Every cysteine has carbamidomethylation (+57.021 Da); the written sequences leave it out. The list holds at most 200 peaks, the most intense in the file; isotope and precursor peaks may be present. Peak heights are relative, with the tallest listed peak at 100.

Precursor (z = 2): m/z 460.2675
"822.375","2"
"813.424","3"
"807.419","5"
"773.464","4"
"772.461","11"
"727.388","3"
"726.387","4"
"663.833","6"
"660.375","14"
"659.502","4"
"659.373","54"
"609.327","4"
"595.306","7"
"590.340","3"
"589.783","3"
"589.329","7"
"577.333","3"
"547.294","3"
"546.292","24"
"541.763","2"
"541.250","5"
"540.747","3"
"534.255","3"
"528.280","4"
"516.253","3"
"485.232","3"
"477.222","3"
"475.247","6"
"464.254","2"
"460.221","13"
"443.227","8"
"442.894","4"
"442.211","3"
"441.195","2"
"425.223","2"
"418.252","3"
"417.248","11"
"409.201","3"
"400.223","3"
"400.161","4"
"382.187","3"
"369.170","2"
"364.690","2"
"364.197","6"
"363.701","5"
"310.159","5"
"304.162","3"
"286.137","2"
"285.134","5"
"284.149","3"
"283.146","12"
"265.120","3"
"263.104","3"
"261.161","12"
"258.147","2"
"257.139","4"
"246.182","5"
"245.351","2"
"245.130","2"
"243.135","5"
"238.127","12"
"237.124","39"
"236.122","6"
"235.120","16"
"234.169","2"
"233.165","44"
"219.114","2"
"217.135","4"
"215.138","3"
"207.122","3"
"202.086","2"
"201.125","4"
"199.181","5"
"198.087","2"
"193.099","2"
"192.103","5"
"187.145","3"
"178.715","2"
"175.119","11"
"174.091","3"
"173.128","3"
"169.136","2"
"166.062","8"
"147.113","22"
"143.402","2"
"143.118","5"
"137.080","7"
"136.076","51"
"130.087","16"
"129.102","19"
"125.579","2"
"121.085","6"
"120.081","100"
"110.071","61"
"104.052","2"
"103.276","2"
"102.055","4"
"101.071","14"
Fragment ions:
120.081	immonium F
659.373	y5
233.165	a2
546.292	y4
660.375	y5 isotope
261.161	b2
772.461	y6
175.119	y1
417.248	y3
121.085	immonium F isotope
773.464	y6 isotope
528.280	y4-H2O
102.055	immonium E
400.223	y3-NH3
547.294	y4 isotope
418.252	y3 isotope
304.162	y2
234.169	a2 isotope
Call: FLIEIER, high, 99%
PTMs: none
Precursor error: +3.2 ppm
Share of listed intensity explained: 37%
Backbone bonds with an ion: 6 of 6
Precursor neutral mass: 918.520 Da
Stretches of unproven order: none

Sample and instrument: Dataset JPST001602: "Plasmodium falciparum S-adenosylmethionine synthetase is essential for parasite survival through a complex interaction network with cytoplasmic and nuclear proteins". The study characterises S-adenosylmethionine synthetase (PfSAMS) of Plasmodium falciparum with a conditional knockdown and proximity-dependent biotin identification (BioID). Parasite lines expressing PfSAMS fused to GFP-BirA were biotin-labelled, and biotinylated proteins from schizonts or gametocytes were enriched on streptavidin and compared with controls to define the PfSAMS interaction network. The digest was prepared with trypsin. Precursors were fragmented using HCD.